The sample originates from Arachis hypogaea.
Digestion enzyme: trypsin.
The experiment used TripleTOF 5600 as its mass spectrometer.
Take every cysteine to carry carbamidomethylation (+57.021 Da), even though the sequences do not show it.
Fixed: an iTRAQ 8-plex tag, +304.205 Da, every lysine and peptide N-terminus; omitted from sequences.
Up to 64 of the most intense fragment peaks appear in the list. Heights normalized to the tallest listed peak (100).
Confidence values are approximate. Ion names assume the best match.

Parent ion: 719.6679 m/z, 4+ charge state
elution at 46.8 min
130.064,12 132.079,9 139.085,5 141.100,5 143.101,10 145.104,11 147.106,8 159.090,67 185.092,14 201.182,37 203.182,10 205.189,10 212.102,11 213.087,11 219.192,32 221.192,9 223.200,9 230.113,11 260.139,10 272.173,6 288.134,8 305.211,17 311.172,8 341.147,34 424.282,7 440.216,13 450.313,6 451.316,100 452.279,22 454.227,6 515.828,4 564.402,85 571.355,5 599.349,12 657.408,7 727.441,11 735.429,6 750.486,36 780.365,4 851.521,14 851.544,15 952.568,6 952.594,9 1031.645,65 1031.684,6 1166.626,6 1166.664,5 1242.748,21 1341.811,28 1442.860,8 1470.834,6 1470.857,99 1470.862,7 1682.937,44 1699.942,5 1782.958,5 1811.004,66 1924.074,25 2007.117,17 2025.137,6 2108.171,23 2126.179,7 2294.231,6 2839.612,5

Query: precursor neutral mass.
Evaluating 4 × (m/z − 1.00728) gives 2874.642 Da.

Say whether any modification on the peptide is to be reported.
The answer is no.

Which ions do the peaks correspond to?
- 159.090: Imm-W
- 185.092: PD-CO internal
- 212.102: PN internal
- 213.087: PD internal
- 260.139: TW-CO internal
- 288.134: TW internal
- 305.211: intact tag
- 311.172: PNV internal
- 341.147: PDQ internal
- 424.282: a1
- 440.216: PNVE internal
- 451.316: y1
- 452.279: b1
- 454.227: PDQL internal
- 564.402: y2
- 571.355: a2
- 599.349: b2
- 750.486: y3
- 851.521: y4
- 952.568: y5
- 1031.645: b3
- 1242.748: b5
- 1341.811: b6
- 1442.860: a7
- 1470.857: b7
- 1682.937: b9
- 1811.004: b10
- 1924.074: b11
- 2007.117: b12-H2O
- 2025.137: b12
- 2108.171: b13-H2O
- 2126.179: b13
- 2294.231: b14-H2O

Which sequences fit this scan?
FFKPNVEPDQLTTWLK (0.99)

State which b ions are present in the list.
b1, b2, b3, b5, b6, b7, b9, b10, b11, b12 and b13.

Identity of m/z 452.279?
That's b1 at m/z 452.279, in other words the first residue (F), charge 1+.